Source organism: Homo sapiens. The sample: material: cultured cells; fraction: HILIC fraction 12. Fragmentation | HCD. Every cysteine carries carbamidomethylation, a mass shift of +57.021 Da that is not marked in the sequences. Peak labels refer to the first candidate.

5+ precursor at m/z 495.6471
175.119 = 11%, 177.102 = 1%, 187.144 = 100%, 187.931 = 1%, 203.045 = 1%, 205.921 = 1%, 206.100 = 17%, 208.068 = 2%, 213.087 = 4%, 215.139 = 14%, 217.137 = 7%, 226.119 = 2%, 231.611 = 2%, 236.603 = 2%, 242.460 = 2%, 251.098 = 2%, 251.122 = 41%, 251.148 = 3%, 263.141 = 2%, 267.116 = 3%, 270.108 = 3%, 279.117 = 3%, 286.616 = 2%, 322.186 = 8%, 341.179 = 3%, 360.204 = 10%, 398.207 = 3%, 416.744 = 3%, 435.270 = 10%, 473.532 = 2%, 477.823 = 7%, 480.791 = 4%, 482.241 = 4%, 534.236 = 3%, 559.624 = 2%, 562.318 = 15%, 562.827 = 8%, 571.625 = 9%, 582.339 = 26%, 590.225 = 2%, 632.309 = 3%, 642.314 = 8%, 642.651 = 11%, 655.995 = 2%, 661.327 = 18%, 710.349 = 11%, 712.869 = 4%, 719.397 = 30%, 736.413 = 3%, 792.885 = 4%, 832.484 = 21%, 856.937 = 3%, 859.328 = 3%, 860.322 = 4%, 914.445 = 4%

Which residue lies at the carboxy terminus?
Arginine (R)

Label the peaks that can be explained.
175.119 y1 | 187.144 a2 | 213.087 internal PD | 215.139 b2 | 251.122 internal MF-CO | 251.148 internal LH | 270.108 internal GPD | 279.117 internal MF | 322.186 y2 | 341.179 internal PDK | 360.204 y5²⁺ | 416.744 y6²⁺ | 435.270 y3 | 480.791 y7²⁺ | 562.318 y8²⁺ | 571.625 y13³⁺ | 582.339 y4 | 642.314 y15³⁺ | 642.651 y15³⁺ iso1 | 661.327 y16³⁺ | 710.349 y17³⁺ | 712.869 y11²⁺ | 719.397 y5 | 792.885 y12²⁺ | 832.484 y6 | 856.937 y13²⁺ | 914.445 y14²⁺

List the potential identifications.
TIMFGPDKCGEDYKLHFIFR (very strong)

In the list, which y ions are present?
y1, y2, y3, y4, y5, y6, y7, y8, y11, y12, y13, y14, y15, y16 and y17.

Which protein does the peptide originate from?
Calnexin (CANX, P27824), residues 186 to 205.

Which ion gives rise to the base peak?
m/z: 187.144 | Ion: a2 | Description: the first 2 residues (TI), charge 1+, minus CO

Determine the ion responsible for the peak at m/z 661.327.
At m/z 661.327: y16³⁺, corresponding to the last 16 residues (GPDKCGEDYKLHFIFR), charge 3+.